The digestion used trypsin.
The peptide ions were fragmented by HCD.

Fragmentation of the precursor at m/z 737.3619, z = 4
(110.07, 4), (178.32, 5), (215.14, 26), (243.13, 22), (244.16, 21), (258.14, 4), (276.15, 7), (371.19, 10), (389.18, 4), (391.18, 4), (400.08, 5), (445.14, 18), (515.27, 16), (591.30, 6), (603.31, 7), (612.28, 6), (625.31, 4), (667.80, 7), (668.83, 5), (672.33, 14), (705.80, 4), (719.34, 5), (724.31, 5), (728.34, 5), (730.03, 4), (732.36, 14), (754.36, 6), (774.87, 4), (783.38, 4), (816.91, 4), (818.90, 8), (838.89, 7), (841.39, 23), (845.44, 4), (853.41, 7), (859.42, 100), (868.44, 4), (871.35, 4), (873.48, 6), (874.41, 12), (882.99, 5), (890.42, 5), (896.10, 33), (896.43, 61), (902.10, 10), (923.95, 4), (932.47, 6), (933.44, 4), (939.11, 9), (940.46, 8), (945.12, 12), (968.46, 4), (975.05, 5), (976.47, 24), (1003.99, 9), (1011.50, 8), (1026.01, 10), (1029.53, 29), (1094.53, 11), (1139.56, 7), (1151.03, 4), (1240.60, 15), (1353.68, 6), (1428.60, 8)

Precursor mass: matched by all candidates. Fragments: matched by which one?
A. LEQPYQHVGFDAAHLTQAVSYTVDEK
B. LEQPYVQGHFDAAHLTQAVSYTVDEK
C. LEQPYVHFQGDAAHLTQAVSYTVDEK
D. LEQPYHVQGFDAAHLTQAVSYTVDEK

Option: A; peptide: LEQPYQHVGFDAAHLTQAVSYTVDEK.

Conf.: 0.99
Fragment matches:
m/z 110.07: imm(H)
m/z 215.14: a2
m/z 243.13: b2
m/z 258.14: y2-H2O
m/z 276.15: y2
m/z 371.19: b3
m/z 389.18: QPY internal
m/z 391.18: y3
m/z 591.30: y5
m/z 612.28: y11-NH3++
m/z 625.31: PYQHV internal
m/z 668.83: y12-NH3++
m/z 730.03: y20+++
m/z 754.36: y6
m/z 816.91: y15++
m/z 841.39: y7
m/z 859.42: y23+++
m/z 896.43: b7
m/z 902.10: y24+++
m/z 940.46: y8
m/z 945.12: y25+++
m/z 968.46: b17++
m/z 976.47: y18++
m/z 1003.99: b18++
m/z 1011.50: y9
m/z 1026.01: y19++
m/z 1094.53: y20++
m/z 1139.56: y10
m/z 1240.60: y11
m/z 1353.68: y12
Another precursor seems to contribute: C(+125.05)DTPSLEMEVPK, 2+, precursor 737.33. Ions: y2 244.16, b3 445.14, y5 603.31, y6 732.36, y7 845.44, b7 871.35, y8 932.47, y9 1029.53